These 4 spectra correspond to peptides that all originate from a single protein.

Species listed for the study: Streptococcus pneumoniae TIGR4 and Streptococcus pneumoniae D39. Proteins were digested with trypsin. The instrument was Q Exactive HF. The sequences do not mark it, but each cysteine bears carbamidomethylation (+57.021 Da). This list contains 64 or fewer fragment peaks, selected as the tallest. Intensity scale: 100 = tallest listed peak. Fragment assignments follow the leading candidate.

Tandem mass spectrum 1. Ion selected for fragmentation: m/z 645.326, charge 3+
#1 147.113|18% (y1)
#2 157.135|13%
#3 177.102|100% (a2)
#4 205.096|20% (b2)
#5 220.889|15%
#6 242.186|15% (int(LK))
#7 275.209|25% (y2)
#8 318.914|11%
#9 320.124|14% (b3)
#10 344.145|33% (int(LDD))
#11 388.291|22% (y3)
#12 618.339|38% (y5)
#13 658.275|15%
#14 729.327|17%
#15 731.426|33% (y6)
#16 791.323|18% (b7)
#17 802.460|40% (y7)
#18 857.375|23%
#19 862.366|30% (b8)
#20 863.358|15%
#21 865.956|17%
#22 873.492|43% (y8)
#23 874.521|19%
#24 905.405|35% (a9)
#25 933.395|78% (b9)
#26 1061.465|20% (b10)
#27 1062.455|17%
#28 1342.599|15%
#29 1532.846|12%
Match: GFDAERDAAQAALDDLKK, secure, 99%

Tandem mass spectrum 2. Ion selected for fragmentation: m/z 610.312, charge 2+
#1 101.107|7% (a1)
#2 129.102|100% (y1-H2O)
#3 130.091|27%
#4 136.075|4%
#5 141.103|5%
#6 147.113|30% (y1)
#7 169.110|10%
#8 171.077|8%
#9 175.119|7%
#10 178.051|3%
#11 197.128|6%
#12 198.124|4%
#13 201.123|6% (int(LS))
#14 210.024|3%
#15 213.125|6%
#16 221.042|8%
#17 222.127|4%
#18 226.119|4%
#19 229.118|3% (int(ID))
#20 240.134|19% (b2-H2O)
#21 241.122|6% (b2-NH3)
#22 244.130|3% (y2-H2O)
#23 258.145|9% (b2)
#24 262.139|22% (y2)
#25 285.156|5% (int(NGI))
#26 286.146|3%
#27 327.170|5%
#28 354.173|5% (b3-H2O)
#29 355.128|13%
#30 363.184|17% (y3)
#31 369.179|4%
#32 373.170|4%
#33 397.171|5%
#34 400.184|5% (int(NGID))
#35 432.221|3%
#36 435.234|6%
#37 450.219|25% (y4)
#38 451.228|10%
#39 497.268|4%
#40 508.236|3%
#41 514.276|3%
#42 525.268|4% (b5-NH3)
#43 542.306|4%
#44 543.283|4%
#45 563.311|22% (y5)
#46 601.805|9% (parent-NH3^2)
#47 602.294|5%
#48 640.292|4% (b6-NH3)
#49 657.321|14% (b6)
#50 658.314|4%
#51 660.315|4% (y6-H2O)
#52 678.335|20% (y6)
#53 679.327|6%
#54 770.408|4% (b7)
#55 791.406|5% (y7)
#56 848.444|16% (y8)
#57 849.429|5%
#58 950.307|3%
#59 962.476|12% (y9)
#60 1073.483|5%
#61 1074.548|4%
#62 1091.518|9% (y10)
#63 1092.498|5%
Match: KENGIDLSTDK, secure, 99%

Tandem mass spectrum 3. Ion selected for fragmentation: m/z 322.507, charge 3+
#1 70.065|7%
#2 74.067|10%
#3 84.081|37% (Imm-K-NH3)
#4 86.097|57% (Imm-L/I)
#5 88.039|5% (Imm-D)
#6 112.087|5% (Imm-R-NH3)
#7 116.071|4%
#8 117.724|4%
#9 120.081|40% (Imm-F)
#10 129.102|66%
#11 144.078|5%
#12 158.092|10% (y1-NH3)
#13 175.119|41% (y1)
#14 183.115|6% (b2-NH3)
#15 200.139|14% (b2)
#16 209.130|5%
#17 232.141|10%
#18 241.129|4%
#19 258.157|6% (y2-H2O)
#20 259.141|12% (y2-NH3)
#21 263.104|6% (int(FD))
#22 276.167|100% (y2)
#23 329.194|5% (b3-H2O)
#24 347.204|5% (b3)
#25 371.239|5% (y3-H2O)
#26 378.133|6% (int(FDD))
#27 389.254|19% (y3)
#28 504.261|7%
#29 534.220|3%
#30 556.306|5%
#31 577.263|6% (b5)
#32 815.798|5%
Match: AKFDDLTR, secure, 98%

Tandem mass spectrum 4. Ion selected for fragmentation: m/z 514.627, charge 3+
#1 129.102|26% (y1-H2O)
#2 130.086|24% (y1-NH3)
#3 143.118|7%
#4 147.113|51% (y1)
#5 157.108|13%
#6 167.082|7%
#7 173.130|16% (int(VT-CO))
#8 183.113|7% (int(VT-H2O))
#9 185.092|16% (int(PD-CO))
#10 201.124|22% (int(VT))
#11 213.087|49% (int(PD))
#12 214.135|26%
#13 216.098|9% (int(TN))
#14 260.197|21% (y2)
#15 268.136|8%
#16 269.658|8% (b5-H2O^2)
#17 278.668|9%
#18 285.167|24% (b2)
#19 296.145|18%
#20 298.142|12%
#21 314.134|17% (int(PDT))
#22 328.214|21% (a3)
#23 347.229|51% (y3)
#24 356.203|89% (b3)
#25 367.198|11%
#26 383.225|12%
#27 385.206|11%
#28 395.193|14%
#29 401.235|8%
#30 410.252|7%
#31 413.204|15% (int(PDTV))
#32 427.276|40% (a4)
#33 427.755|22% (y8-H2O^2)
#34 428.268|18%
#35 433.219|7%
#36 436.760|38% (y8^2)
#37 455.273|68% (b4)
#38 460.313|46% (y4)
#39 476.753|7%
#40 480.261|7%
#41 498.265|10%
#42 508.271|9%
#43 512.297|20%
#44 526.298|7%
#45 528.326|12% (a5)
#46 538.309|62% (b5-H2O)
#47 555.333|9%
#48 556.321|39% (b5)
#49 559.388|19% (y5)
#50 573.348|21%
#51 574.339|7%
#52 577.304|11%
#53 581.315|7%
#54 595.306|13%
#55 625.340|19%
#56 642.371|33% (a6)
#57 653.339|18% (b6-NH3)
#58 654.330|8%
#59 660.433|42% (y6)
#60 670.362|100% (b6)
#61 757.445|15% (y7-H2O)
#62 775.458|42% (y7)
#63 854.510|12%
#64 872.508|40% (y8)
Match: RQAVTNPDTVISIK, secure, 99%

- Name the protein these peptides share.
  Chaperone protein DnaK (dnaK, Q04LY0, Streptococcus pneumoniae).

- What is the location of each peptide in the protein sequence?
  RQAVTNPDTVISIK (55-68), KENGIDLSTDK (216-226), AKFDDLTR (273-280), GFDAERDAAQAALDDLKK (527-544).

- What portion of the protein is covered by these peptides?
  Of the 607 residues in the protein, the peptides cover 51, or 8%.